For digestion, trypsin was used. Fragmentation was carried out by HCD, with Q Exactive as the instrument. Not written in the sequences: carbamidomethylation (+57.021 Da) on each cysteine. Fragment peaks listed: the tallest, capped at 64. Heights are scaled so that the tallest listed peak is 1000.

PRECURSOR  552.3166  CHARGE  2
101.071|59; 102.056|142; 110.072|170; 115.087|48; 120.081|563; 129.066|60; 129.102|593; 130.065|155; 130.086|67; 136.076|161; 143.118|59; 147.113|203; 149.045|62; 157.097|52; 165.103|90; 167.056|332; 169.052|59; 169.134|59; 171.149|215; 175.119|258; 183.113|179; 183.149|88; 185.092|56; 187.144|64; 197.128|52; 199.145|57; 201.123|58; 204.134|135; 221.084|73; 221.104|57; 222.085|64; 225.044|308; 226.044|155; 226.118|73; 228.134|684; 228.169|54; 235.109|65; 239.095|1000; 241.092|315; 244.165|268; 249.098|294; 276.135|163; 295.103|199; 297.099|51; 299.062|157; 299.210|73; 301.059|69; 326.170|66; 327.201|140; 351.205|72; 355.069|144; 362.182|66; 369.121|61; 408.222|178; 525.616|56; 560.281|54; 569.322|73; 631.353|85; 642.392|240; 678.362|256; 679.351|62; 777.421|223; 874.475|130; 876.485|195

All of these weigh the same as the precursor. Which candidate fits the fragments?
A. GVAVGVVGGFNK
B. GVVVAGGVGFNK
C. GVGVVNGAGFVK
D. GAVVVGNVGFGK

D fits best. Match counts for b and y ions: 7 for A, 4 for B, 2 for C and 10 for D.

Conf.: 0.99
Explained peaks:
  101.071 a2
  120.081 imm. F
  129.066 b2
  129.102 y1-H2O
  130.086 y1-NH3
  147.113 y1
  204.134 y2
  228.134 b3
  299.210 a4
  327.201 b4
  351.205 y3
  408.222 y4
  678.362 y7
  777.421 y8
  876.485 y9